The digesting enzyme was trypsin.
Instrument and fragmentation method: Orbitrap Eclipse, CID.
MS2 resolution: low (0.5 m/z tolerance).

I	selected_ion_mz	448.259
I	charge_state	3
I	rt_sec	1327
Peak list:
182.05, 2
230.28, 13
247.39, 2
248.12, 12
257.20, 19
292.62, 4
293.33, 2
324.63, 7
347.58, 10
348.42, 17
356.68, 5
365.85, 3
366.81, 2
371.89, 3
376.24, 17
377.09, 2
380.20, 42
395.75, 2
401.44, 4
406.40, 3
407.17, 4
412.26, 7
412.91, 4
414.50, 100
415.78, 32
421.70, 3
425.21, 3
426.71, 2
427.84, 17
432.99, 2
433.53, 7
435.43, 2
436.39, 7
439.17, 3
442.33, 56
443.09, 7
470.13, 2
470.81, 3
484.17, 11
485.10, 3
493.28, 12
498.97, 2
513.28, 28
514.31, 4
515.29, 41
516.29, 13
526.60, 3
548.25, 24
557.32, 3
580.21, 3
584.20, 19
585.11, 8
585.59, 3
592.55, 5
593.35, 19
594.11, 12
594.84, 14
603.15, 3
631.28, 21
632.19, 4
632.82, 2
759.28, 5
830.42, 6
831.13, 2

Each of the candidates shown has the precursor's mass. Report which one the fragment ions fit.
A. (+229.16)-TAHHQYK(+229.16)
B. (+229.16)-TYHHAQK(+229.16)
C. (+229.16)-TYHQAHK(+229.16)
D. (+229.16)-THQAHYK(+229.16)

(+229.16)-TYHQAHK(+229.16), candidate C. b and y ions with a match: 3 for A, 5 for B, 13 for C and 2 for D.

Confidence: 99%
Labelled peaks:
  257.20 y2++
  356.68 y4++
  376.24 y1+
  377.09 y1+ iso1
  380.20 b4++
  415.78 b5++
  425.21 y5++
  442.33 prec-H2O+++
  484.17 b6++
  513.28 y2+
  514.31 y2+ iso1
  584.20 y3+
  585.11 y3+ iso1
  631.28 b3+
  632.19 b3+ iso1
  759.28 b4+
  830.42 b5+